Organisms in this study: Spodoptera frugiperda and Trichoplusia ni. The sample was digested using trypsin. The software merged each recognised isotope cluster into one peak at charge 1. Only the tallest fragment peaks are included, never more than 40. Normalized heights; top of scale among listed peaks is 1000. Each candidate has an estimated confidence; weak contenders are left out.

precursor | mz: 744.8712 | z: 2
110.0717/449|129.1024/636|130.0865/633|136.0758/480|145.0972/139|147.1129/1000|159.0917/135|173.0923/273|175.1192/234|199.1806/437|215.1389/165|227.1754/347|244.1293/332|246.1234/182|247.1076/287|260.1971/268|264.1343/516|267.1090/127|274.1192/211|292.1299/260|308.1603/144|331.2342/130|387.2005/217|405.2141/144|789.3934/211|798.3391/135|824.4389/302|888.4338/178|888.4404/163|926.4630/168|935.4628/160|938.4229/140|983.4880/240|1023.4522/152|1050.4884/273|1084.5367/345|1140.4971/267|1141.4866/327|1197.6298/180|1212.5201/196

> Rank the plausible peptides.
QYLTGHDIDDAIK (99%)

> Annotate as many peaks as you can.
147.1129 y1, 260.1971 y2, 331.2342 y3, 789.3934 y7, 926.4630 y8, 983.4880 y9, 1084.5367 y10, 1197.6298 y11, 292.1299 b2, 405.2141 b3, 129.1024 y1-H2O, 130.0865 y1-NH3, 274.1192 b2-H2O, 387.2005 b3-H2O, 798.3391 b7-NH3, 1140.4971 b10-H2O, 1141.4866 b10-NH3, 1212.5201 b11-NH3, 264.1343 a2, 215.1389 LT internal, 110.0717 imm. H, 136.0758 imm. Y